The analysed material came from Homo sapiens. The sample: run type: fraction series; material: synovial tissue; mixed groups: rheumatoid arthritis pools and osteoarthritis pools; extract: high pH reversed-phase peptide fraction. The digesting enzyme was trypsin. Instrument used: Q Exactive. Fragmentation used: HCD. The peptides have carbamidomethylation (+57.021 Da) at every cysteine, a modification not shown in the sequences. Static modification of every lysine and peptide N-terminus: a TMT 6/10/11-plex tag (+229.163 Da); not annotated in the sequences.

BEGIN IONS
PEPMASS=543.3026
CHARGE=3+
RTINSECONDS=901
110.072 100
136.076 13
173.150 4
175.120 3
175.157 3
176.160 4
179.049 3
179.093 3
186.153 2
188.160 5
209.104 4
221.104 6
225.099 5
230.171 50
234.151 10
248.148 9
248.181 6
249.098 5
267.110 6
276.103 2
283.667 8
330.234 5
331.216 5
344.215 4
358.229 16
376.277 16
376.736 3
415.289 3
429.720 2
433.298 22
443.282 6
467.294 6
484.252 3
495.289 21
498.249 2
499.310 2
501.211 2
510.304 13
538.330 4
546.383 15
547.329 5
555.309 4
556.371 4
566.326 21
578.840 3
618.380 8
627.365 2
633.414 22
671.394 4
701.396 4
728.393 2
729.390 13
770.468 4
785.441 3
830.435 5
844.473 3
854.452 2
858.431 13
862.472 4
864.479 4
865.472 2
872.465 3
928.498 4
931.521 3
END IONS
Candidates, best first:
  QHAYEHSLGK	0.99
Molecular formula: C67[13C]8H116N18[15N]2O20 | Calculated monoisotopic mass: 1626.8884 Da | Precursor error: -1.5 ppm | Bond coverage: 9 of 9 | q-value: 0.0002 | Precursor neutral mass: 1626.886 Da
Fragment annotation:
110.072	H immonium
136.076	Y immonium
209.104	HA internal
225.099	HS internal
230.171	intact tag
248.148	b2++
249.098	EH-H2O internal
267.110	EH internal
283.667	b3++
330.234	a1+
358.229	b1+
376.277	y1+
376.736	y5-H2O++
415.289	y2-H2O+
429.720	b5++
433.298	y2+
467.294	a2+
495.289	b2+
498.249	b6++
501.211	HAYE internal
538.330	a3+
546.383	y3+
566.326	b3+
633.414	y4+
701.396	a4+
729.390	b4+
770.468	y5+
830.435	a5+
858.431	b5+